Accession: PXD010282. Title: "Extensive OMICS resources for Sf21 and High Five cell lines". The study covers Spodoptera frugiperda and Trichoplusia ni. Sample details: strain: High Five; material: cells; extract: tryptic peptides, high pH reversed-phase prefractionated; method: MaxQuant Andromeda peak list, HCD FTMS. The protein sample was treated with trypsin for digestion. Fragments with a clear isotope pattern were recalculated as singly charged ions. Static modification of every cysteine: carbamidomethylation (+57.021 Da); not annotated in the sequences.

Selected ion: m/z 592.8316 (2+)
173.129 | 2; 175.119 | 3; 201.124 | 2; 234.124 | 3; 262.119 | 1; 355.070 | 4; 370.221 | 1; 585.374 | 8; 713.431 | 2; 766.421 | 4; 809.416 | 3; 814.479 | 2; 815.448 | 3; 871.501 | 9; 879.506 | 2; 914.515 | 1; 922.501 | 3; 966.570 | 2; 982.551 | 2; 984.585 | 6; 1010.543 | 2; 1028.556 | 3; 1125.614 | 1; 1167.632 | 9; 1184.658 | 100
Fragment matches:
| m/z | ion |
|---|---|
| 1184.658 | prec+ |
| 766.421 | b7+ |
| 815.448 | y7+ |
| 1028.556 | y9+ |
| 175.119 | y1+ |
| 1010.543 | b9+ |
| 879.506 | b8+ |
| 982.551 | a9+ |
| 914.515 | y8+ |
| 370.221 | b3+ |
Likeliest peptide: RNVPGLEIMR
Assignment confidence: probable, 90%
Mods: none | Calculated mass: 1183.6496 Da | Mass error: -0.8 ppm | Share of listed intensity explained: 68% | Bond coverage: 6 of 9 | From protein: Uncharacterized protein LOC113499552 (LOC113499552, A0A7E5W5V6) | Location: 200-209 | Organism: Trichoplusia ni | Observed mass: 1183.649 Da | Stretches of unproven order: P4-E7